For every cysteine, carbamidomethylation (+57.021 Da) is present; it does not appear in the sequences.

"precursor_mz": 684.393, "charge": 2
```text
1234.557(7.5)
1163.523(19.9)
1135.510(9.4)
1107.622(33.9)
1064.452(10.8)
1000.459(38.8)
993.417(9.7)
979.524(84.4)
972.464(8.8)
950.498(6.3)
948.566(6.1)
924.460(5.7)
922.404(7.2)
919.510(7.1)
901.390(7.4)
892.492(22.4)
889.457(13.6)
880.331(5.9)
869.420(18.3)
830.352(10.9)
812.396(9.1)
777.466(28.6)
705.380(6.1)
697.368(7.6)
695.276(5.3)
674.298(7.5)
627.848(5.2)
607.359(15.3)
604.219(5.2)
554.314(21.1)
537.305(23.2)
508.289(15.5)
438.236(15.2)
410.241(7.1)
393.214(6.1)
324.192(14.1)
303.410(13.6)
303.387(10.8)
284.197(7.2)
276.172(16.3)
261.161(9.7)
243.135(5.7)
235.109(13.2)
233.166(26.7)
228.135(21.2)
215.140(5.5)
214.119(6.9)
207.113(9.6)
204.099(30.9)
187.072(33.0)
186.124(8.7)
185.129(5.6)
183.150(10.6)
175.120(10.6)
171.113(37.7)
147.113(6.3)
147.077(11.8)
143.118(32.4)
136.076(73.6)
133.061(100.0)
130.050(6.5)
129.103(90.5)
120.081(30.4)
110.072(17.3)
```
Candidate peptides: {"IFKSDGIVGLYR": "99%"}
Mods: none
Chemical formula: C64H102N16O17
Monoisotopic mass: 1366.7609 Da
Bond coverage: 8 of 11
Protein: ADP,ATP carrier protein (sesB, Q26365)
Residues whose order the peaks leave open: G6-I7, G9-Y11
Interpreted peaks: y9 = 979.524; Y immonium = 136.076; y10 = 1107.622; F immonium = 120.081; y7 = 777.466; a2 = 233.166; y8 = 892.492; y10^2 = 554.314; y4 = 508.289; y5 = 607.359; y8-17^2 = 438.236; y1 = 175.120; b2 = 261.161; y11^2 = 627.848

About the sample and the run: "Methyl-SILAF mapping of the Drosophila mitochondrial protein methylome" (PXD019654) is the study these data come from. The sample was prepared from Drosophila melanogaster. Enzyme: trypsin. MS/MS fragmentation: HCD.